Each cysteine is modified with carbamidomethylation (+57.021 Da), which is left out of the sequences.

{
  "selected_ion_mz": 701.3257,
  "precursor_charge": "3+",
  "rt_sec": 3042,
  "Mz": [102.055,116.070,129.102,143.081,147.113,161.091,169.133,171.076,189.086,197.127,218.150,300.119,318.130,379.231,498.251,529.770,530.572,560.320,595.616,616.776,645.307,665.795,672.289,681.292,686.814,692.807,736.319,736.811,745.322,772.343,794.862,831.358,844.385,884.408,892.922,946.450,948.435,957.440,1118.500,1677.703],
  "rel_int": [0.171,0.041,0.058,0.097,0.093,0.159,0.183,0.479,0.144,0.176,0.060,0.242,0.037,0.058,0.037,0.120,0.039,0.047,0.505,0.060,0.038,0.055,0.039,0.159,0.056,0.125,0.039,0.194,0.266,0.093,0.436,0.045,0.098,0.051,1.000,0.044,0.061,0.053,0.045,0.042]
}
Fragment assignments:
147.113,y1
218.150,y2
560.320,y5
946.450,y9
1118.500,y11
616.776,y12^2
681.292,y13^2
745.322,y14^2
794.862,y15^2
844.385,y16^2
892.922,y17^2
595.616,y17^3
957.440,y18^2
189.086,b2
318.130,b3
129.102,y1-H2O
672.289,y13-H2O^2
736.319,y14-H2O^2
736.811,y14-NH3^2
884.408,y17-NH3^2
948.435,y18-H2O^2
171.076,b2-H2O
300.119,b3-H2O
161.091,a2
169.133,internal PV-CO
197.127,internal PV
102.055,immonium E
Candidate: STEPVVQENGDEAGEGREAK
Match confidence: very high
Modifications: none; Elemental formula: C84H136N26O37; Monoisotopic mass: 2100.9560 Da; Mass error: -0.3 ppm; Cleavages seen: 12 of 19; Protein match: Vigilin (HDLBP, Q00341); Position in protein: 919-938; Order taken from the database: S1-T2, G10-D11, E12-E15, G16-E18

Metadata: Taxon: Homo sapiens. Recorded for this sample: material: colorectal tissue, microdissected cells (FFPE); clinical group: normal mucosa. Fragmentation: HCD.